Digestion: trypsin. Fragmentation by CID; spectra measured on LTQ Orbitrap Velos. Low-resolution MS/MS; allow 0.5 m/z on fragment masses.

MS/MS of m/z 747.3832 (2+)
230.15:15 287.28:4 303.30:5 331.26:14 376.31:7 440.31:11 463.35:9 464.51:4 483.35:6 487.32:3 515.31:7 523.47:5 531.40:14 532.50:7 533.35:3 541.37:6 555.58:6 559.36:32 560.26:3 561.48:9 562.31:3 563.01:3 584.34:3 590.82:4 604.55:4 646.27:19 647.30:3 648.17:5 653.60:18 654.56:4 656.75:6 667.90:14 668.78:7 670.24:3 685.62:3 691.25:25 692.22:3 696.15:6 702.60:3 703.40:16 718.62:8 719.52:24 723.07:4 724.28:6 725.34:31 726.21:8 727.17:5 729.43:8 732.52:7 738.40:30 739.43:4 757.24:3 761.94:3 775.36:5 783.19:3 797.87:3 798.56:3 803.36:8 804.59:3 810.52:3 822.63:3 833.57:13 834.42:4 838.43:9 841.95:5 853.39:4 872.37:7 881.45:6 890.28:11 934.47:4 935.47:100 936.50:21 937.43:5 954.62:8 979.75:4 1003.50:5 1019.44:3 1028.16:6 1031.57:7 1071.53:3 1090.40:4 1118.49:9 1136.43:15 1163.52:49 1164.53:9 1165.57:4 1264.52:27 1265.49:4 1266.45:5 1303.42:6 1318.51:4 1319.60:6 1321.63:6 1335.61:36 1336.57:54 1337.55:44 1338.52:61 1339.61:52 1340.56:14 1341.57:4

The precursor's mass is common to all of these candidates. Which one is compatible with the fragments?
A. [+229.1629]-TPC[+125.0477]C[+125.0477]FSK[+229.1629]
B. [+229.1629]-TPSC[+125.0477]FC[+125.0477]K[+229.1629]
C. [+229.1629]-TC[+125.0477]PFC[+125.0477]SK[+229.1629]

(C)
The number of matched b and y ions is 9 for A, 9 for B and 12 for C.

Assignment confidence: 0.99
Explained peaks: 303.30 is a_1, 331.26 is b_1, 376.31 is y_1, 463.35 is y_2, 464.51 is y_2 isotope, 531.40 is a_2, 541.37 is b_2-H2O, 559.36 is b_2, 560.26 is b_2 isotope, 691.25 is y_3, 692.22 is y_3 isotope, 738.40 is precursor-H2O++, 803.36 is b_4, 838.43 is y_4, 935.47 is y_5, 936.50 is y_5 isotope, 1031.57 is b_5, 1118.49 is b_6, 1163.52 is y_6, 1164.53 is y_6 isotope